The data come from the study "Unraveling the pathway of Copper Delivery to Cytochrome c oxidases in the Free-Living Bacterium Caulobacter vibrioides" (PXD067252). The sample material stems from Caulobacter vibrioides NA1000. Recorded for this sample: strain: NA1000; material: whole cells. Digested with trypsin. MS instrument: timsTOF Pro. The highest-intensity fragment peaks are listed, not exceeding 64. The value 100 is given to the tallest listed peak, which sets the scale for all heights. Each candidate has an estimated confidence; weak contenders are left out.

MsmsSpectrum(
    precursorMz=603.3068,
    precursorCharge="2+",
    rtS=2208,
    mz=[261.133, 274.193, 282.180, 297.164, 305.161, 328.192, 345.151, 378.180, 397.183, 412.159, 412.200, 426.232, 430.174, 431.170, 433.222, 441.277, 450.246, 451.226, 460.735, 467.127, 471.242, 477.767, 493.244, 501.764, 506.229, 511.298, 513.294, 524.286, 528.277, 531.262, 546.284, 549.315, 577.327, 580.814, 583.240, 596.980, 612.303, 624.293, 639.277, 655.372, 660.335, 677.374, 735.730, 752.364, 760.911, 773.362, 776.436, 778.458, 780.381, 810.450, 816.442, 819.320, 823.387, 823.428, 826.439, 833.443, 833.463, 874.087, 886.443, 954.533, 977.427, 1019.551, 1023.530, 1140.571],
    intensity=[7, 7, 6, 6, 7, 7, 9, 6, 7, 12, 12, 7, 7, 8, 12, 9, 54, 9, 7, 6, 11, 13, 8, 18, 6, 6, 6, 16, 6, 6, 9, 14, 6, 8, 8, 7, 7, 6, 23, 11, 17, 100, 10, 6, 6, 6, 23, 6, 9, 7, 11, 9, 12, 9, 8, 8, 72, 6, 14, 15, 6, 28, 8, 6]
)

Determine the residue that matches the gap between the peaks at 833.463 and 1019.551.
The gap amounts to 186.088; the matching residue is tryptophan (W) at residue mass 186.079.

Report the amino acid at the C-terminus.
Arginine, written R.

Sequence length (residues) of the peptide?
11 residues in total.

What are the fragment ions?
305.161 y2-17 | 412.159 b4-18 | 430.174 b4 | 433.222 y4-17 | 450.246 y4 | 501.764 y9-17^2 | 549.315 y5 | 677.374 y6 | 776.436 y7 | 816.442 y8-17 | 833.463 y8 | 1019.551 y9

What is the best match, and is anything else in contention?
GEWGVQVGAFR
Confidence in the match: 99%
Lower-ranked matches: none